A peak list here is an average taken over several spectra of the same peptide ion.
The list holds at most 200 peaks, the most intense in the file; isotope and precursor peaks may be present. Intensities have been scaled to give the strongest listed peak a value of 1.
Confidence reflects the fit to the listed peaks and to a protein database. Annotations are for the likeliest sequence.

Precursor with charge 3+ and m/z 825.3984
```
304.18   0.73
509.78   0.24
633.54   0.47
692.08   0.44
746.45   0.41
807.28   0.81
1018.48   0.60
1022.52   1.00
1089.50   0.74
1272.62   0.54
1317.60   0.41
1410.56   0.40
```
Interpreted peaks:
m/z 304.18: y2
m/z 633.54: y5
m/z 746.45: y6
m/z 1272.62: y11
m/z 1018.48: b9
m/z 509.78: b9++
m/z 1089.50: b10
Leading candidate: Q[Gln->pyro-Glu]INNHNANEAINHGFALVTEER
Conf.: good
Other possibilities: none in contention
Mods: cyclisation to pyroglutamate on Q1
Formula: C105H160N34O36
Calculated monoisotopic mass: 2473.1734 Da
Protein: Galactose/methyl galactoside import ATP-binding protein MglA (mglA, P0AAG8)

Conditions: Origin (species): Escherichia coli. Peptide fragmentation: HCD. Fragment masses are of low resolution, good to about 0.5 m/z.